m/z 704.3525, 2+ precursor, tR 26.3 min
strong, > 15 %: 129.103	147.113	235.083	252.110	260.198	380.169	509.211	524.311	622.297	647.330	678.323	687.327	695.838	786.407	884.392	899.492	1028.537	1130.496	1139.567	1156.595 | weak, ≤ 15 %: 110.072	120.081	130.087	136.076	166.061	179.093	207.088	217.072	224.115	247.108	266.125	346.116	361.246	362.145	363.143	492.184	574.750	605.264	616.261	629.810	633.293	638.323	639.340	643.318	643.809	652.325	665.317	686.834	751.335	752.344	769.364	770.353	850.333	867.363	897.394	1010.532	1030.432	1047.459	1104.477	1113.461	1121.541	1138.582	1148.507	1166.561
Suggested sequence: NHQELFDYTIK (prob. 99%)
Modified residues: none
Chemical formula: C64H94N16O20
Calculated monoisotopic mass: 1406.6830 Da
Mass error: +5.3 ppm
Matched intensity: 82%
Bond coverage: 10 of 10
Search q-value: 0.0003
Peptide ends: one end was not made by the enzyme
Fragment annotation: b2 = 252.11 | y9 = 1156.60 | b2-NH3 = 235.08 | p-NH3^2+ = 695.84 | y8 = 1028.54 | y10^2+ = 647.33 | y1 = 147.11 | y4 = 524.31 | y9-NH3 = 1139.57 | b7 = 884.39 | b4 = 509.21 | b5 = 622.30 | b3 = 380.17 | y7 = 899.49 | b9-H2O = 1130.50 | y6 = 786.41 | y2 = 260.20 | y1-H2O = 129.10 | Imm-H = 110.07 | Imm-Y = 136.08 | y3 = 361.25 | y1-NH3 = 130.09 | b3-NH3 = 363.14 | b9 = 1148.51 | y5 = 639.34 | b8 = 1047.46 | a2 = 224.12 | b6 = 769.36 | y9-H2O = 1138.58 | b7-NH3 = 867.36 | b4-NH3 = 492.18 | y8-H2O = 1010.53 | b5-NH3 = 605.26 | b8-NH3 = 1030.43 | HQ internal = 266.13 | Imm-F = 120.08 | y10-H2O^2+ = 638.32 | b6-NH3 = 752.34

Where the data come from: The specimen is from Desulfofundulus sp. TPOSR. Conditions of this sample: strain: TPOSR (DSM 110707); genome: GCF_011393055.1; material: cells; treatment: lactate (20 mM) as electron donor; time: mid-exponential phase. Proteins were cut into peptides with trypsin. Precursors were fragmented using HCD; instrument: Orbitrap Exploris 480.